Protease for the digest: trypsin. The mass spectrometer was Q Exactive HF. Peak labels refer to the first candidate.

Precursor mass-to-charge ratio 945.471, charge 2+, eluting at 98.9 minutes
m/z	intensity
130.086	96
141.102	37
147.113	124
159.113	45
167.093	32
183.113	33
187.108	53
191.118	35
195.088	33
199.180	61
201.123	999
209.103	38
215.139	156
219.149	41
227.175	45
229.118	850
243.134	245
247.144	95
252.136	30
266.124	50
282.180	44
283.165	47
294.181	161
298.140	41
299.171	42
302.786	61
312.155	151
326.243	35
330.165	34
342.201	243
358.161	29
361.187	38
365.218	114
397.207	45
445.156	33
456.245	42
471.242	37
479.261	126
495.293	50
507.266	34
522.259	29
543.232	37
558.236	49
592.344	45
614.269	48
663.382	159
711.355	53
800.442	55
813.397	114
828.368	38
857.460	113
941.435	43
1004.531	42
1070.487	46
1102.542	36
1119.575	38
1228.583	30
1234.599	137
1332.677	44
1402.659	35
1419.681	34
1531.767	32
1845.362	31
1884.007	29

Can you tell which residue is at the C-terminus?
The residue is lysine (K).

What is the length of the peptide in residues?
The peptide is 17 residues long.

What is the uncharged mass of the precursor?
1888.927 Da, where the mass equals 2 times (m/z − 1.00728).

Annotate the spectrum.
y1 +K (147.113), y2 +F (294.181), y3 +A (365.218), y4 +N (479.261), y5 +L (592.344), y6 +A (663.382), y7 +H (800.442), y8 +G (857.460), y9 +F (1004.531), y12 +VDN (1332.677), b2 +DL (229.118), b3 +L (342.201), b4 +E (471.242), y1-NH3 (130.086), a2 (201.123), internal-SV-CO (159.113), internal-GH-CO (167.093), internal-SV (187.108), internal-GH (195.088), internal-LL-CO (199.180), internal-HA (209.103), internal-LE-CO (215.139), internal-LL (227.175), internal-LE (243.134), internal-GHA (266.124), internal-ALN (299.171), internal-LES-H2O (312.155), internal-LES (330.165)

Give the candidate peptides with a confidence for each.
DLLESVDNFGHALNAFK
Confidence in the match: 0.99

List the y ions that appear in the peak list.
y1, y2, y3, y4, y5, y6, y7, y8, y9 and y12.